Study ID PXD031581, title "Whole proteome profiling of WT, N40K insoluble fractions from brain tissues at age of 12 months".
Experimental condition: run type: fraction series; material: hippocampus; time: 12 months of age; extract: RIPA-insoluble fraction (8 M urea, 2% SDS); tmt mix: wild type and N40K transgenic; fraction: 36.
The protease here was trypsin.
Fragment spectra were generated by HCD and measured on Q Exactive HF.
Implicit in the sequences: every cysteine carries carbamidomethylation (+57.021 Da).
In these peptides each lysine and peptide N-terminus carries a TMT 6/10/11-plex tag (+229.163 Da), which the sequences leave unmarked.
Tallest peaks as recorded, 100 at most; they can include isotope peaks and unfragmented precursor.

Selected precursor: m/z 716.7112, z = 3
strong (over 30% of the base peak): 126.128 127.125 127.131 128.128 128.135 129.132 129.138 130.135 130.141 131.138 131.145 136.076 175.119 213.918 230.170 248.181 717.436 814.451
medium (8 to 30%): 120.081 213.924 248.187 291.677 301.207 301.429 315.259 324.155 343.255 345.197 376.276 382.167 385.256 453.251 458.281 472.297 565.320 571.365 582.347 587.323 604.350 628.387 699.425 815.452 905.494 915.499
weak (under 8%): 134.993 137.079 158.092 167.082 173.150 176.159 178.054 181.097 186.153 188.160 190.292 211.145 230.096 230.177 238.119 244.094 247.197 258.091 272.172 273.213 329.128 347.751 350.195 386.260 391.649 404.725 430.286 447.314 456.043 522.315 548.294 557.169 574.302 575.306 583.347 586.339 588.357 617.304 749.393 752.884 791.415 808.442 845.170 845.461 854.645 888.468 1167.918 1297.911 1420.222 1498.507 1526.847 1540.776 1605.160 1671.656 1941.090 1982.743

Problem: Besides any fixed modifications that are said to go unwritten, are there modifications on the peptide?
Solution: No, none to report.

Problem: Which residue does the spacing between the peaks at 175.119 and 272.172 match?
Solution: gap=97.053; residue=proline (P); residue mass=97.053

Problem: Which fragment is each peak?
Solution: reporter = 126.128, reporter = 127.125, reporter = 127.131, reporter = 128.128, reporter = 128.135, reporter = 129.132, reporter = 129.138, reporter = 130.135, reporter = 130.141, reporter = 131.138, reporter = 131.145, y1-NH3+ = 158.092, y1+ = 175.119, intact tag = 230.170, internal GAD = 244.094, y2+ = 272.172, y5++ = 291.677, internal PPE = 324.155, internal PCA = 329.128, b1+ = 345.197, y7++ = 404.725, a2+ = 430.286, y8++ = 453.251, b2+ = 458.281, y5-NH3+ = 565.320, b3+ = 571.365, y5+ = 582.347, y5+ 13C = 583.347, b4+ = 628.387, b5+ = 699.425, y7-NH3+ = 791.415, y7+ = 808.442, b6+ = 814.451, b6+ 13C = 815.452, y8-NH3+ = 888.468, y8+ = 905.494, b7+ = 915.499

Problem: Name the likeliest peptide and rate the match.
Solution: DLLGADTPCAPPEPGRPR
Match probability: 0.99

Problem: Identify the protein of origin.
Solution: ArfGAP with GTPase domain, ankyrin repeat and PH domain 3 (Agap3, A0A0G2JDW1), residues 235 to 252.

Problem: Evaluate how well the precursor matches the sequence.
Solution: The deviation from the calculated m/z of 716.7072 is +5.6 ppm.